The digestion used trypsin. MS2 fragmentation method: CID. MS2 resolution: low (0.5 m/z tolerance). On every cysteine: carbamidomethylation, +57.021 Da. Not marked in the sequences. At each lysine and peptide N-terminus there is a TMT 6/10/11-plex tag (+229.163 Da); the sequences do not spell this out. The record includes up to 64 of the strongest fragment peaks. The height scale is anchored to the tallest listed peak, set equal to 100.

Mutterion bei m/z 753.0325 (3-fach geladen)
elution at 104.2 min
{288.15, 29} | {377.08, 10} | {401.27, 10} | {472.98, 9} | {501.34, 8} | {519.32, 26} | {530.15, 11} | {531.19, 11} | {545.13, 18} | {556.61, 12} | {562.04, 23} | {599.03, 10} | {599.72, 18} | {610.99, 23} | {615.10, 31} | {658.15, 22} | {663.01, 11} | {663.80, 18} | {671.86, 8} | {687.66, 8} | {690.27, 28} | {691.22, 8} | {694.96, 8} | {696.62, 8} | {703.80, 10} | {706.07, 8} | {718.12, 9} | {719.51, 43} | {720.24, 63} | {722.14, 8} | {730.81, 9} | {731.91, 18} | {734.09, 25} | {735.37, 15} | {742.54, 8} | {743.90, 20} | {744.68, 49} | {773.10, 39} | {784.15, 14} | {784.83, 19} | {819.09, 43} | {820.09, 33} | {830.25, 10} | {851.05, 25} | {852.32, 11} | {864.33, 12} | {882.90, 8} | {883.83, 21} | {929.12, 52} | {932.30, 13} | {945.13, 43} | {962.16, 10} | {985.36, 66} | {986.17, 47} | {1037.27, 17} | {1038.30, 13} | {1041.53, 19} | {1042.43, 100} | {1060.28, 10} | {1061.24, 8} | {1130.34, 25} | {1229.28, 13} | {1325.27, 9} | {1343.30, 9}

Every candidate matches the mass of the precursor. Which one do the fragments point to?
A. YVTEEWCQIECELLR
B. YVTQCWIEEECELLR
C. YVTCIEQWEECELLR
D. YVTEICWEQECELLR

Which one? A, YVTEEWCQIECELLR. For the b and y ions, the match counts are 15 for A, 6 for B, 7 for C and 7 for D.

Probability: 99%
Identified fragments: 288.15 -> y2, 401.27 -> y3, 530.15 -> y4, 531.19 -> y8++, 599.03 -> b7++, 610.99 -> y9++, 663.01 -> b8++, 690.27 -> y5, 691.22 -> y5 13C, 703.80 -> y10++, 720.24 -> b9++, 722.14 -> b4, 784.15 -> b10++, 819.09 -> y6, 864.33 -> b11++, 883.83 -> y13++, 929.12 -> b12++, 932.30 -> y7, 985.36 -> b13++, 1037.27 -> b6, 1038.30 -> b6 13C, 1042.43 -> b14++, 1060.28 -> y8, 1061.24 -> y8 13C, 1325.27 -> b8